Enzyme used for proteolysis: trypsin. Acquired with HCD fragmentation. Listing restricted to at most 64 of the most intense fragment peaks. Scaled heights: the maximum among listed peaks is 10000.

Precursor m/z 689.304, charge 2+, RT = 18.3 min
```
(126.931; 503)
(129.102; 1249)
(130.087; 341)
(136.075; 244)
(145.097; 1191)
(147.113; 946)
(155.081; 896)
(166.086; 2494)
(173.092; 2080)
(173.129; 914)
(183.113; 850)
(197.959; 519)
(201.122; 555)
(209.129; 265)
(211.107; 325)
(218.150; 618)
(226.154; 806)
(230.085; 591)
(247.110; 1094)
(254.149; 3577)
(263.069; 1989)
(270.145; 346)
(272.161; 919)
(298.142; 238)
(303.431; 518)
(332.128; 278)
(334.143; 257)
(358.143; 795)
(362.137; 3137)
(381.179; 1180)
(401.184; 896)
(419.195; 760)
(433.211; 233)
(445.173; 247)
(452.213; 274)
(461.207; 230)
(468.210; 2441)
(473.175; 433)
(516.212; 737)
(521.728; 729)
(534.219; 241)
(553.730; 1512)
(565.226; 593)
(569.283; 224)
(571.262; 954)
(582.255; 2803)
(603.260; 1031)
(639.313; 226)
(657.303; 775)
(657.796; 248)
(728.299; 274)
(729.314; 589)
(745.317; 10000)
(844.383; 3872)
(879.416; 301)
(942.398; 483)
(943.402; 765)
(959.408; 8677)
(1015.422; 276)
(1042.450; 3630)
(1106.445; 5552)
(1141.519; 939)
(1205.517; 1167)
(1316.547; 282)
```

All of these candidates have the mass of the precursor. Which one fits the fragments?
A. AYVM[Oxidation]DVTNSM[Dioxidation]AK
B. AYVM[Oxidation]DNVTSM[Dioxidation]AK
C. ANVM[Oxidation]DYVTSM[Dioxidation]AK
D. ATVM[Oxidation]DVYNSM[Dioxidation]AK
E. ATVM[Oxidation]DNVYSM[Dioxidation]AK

Option D, ATVM[Oxidation]DVYNSM[Dioxidation]AK. Per candidate, the matched b and y ions number 5 for A, 4 for B, 4 for C, 16 for D and 14 for E.

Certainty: 0.90
Peak identities:
* 129.102 = y1-H2O
* 130.087 = y1-NH3
* 136.075 = imm Y
* 145.097 = a2
* 147.113 = y1
* 155.081 = b2-H2O
* 173.092 = b2
* 201.122 = y2-NH3
* 218.150 = y2
* 247.110 = int VM[Oxidation]
* 254.149 = b3-H2O
* 263.069 = int M[Oxidation]D
* 272.161 = b3
* 362.137 = int VM[Oxidation]D
* 381.179 = y3
* 401.184 = b4-H2O
* 419.195 = b4
* 461.207 = int VM[Oxidation]DV
* 468.210 = y4
* 516.212 = b5-H2O
* 521.728 = y9-CH4SO 2+
* 534.219 = b5
* 553.730 = y9 2+
* 565.226 = y5-NH3
* 571.262 = y10-CH4SO 2+
* 582.255 = y5
* 603.260 = y10 2+
* 657.303 = prec-CH4SO 2+
* 728.299 = y6-NH3
* 745.317 = y6
* 844.383 = y7
* 959.408 = y8
* 1042.450 = y9-CH4SO
* 1106.445 = y9
* 1141.519 = y10-CH4SO
* 1205.517 = y10